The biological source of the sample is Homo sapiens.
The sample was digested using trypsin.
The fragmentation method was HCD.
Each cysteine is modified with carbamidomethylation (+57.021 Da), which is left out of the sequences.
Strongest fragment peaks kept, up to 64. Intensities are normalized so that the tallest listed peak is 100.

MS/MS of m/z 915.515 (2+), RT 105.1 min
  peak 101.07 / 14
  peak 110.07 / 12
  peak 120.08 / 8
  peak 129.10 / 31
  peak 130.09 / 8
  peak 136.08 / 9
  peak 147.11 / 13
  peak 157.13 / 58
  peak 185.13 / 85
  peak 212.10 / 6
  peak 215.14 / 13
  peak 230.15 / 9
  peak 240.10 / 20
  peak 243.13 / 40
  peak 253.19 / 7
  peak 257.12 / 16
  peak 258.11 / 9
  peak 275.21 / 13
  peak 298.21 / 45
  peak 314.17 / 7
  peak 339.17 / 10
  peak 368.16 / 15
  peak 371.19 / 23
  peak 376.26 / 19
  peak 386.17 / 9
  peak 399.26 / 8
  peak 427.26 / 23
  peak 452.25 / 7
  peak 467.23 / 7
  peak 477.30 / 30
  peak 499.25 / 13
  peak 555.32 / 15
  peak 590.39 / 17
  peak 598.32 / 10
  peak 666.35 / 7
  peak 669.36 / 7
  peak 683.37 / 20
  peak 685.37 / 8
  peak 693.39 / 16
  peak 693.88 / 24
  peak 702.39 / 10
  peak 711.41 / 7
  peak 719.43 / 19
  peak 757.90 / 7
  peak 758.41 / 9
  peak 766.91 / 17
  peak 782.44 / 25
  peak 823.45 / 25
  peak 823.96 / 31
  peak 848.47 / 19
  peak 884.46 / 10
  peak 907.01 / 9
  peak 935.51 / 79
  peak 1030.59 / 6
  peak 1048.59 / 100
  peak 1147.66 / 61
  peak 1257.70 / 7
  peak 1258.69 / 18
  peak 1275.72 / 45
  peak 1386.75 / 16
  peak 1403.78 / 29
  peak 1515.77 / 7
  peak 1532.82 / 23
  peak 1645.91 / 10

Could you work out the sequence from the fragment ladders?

Precursor record: m/z 915.515 | charge 2+ | neutral mass 1829.015 Da.

y series, read from the C-terminus, starting from water plus a proton (19.018):
y1 147.11: +128.09 = K
y2 275.21: +128.10 = K
y3 376.26: +101.05 = T
y4 477.30: +101.04 = T
y5 590.39: +113.09 = L/I
y6 719.43: +129.04 = E
y7 848.47: +129.04 = E
y8 935.51: +87.04 = S
y9 1048.59: +113.08 = L/I
y10 1147.66: +99.07 = V
y11 1275.72: +128.06 = Q
y12 1403.78: +128.06 = Q
y13 1532.82: +129.04 = E
y14 1645.91: +113.09 = L/I
The whole peptide (MH+) lies 184.11 above the last y ion, matching a gap that could be A + L/I

b ions read from the N-terminal end; the starting point is a proton (1.007):
b2 185.13: +184.12 = a gap that could be A + L/I
b3 298.21: +113.08 = L/I
b4 427.26: +129.05 = E
b5 555.32: +128.06 = Q
b6 683.37: +128.05 = Q
b7 782.44: +99.07 = V

Result: [184.12 Da]LEQQVLSEELTTKK, incomplete where a mass is shown. Any L could be I.

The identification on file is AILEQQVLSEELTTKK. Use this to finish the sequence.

AI accounts for the 184.12 gap (calc. 184.121).
Whole peptide: calculated 1829.015 Da, measured 1829.015.

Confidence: 0.99
Labelled peaks:
imm. Q	101.07
y1-H2O	129.10
y1-NH3	130.09
y1	147.11
a2	157.13
b2	185.13
int(LT)	215.14
int(TK)	230.15
int(EQ-H2O)	240.10
int(LE)	243.13
int(QQ)	257.12
int(EQ)	258.11
y2	275.21
b3	298.21
int(EQQ-H2O)	368.16
int(LEQ)	371.19
y3	376.26
int(EQQ)	386.17
a4	399.26
b4	427.26
y4	477.30
int(LEQQ)	499.25
b5	555.32
y5	590.39
b6-NH3	666.35
b6	683.37
y12-H2O++	693.39
y12-NH3++	693.88
y12++	702.39
y6	719.43
y13-H2O++	757.90
y13-NH3++	758.41
y13++	766.91
b7	782.44
y14++	823.45
y14++ isotope	823.96
y7	848.47
p-NH3++	907.01
y8	935.51
y9-H2O	1030.59
y9	1048.59
y10	1147.66
y11-H2O	1257.70
y11-NH3	1258.69
y11	1275.72
y12-NH3	1386.75
y12	1403.78
y13	1532.82
y14	1645.91